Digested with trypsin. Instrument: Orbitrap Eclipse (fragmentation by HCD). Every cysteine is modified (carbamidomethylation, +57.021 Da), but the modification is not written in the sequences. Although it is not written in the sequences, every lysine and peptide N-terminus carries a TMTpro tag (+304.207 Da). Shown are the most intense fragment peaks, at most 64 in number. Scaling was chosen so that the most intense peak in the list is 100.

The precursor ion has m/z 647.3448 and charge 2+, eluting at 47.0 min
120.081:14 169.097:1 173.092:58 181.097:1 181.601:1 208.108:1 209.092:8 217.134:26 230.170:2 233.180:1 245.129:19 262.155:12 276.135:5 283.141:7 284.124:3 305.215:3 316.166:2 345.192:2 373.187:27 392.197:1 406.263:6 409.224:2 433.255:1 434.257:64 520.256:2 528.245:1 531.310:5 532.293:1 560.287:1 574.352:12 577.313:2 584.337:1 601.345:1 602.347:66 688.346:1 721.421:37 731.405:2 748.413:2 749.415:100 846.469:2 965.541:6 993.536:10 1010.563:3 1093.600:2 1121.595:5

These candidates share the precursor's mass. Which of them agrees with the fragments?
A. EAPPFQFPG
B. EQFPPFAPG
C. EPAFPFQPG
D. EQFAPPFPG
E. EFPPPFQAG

EPAFPFQPG, candidate C. Series b and y, matched ions: 5 for A, 3 for B, 8 for C, 3 for D and 1 for E.

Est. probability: 0.99
Annotation: y2 (173.092), b1 (434.257), b2 (531.310), b3 (602.347), b4 (749.415), b5 (846.469), b6 (993.536), b7 (1121.595), y3-18 (283.141), y3-17 (284.124), y5-17 (528.245), b3-18 (584.337), b4-18 (731.405), a1 (406.263), a3 (574.352), a4 (721.421), a6 (965.541), a7 (1093.600), int. PA (169.097), int. FP-28 (217.134), int. FP (245.129), int. FQ (276.135), int. PAF (316.166), int. PFQ (373.187), int. FPF (392.197), int. FPFQ (520.256), int. PAFPF (560.287), int. PAFPFQ (688.346), imm F (120.081), whole tag (305.215)